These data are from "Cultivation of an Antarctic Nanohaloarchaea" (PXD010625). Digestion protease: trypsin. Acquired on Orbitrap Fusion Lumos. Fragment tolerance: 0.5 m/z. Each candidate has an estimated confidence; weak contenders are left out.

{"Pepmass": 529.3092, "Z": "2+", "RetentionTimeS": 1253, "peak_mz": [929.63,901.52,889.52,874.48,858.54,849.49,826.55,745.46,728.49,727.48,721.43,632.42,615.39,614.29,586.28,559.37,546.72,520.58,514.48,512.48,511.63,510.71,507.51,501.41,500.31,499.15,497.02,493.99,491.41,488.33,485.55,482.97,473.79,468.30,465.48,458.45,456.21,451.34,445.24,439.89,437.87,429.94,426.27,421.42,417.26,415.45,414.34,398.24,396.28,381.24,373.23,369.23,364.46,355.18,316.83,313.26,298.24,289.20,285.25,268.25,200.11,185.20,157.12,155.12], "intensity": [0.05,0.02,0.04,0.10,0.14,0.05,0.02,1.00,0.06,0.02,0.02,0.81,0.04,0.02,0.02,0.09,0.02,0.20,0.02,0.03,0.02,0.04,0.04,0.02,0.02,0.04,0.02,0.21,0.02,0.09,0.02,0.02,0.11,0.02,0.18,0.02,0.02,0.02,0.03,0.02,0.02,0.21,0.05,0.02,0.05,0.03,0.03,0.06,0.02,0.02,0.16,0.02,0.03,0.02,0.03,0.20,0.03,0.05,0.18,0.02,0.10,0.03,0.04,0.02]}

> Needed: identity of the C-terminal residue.
Arginine (R).

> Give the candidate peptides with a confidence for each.
#1 AGAIITNKGGR 99%

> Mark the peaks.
{"y1-H2O": 157.12, "b3": 200.11, "a4": 285.25, "y3": 289.20, "b4": 313.26, "y6++": 316.83, "y7++": 373.23, "y4": 417.26, "b5": 426.27, "y8++": 429.94, "y9++": 465.48, "y10++": 493.99, "precursor-H2O++": 520.58, "y6-NH3": 615.39, "y6": 632.42, "y7-H2O": 727.48, "y7-NH3": 728.49, "y7": 745.46, "y8": 858.54, "y9": 929.63}